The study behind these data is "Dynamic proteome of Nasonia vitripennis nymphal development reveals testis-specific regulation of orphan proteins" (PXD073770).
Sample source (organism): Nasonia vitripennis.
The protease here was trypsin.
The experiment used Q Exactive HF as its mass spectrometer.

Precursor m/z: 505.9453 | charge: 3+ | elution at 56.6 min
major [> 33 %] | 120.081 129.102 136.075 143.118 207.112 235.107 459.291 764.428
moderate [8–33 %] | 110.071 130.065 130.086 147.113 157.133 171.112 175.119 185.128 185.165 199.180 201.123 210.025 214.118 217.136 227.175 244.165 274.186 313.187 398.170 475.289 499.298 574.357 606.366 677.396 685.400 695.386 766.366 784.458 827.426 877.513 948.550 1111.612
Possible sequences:
#1 AVYAYALSAFPSKK, almost certain, 99%
PTMs: none
Elemental formula: C73H110N16O19
Cleavages seen: 9 of 13
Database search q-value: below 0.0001
Observed mass: 1514.814 Da
Residues whose order the peaks leave open: A1-V2, Y3-A4, P11-K13
Explained peaks: imm F (120.081), y1-H2O (129.102), y1-NH3 (130.086), imm Y (136.075), a2 (143.118), y1 (147.113), int. AL-CO (157.133), b2 (171.112), int. AL (185.128), int. LS (201.123), int. YA-CO (207.112), int. YA (235.107), int. PSK (313.187), int. YAY (398.170), y4 (459.291), y5 (606.366), y6 (677.396), y7 (764.428), y8 (877.513), y9 (948.550), y10 (1111.612)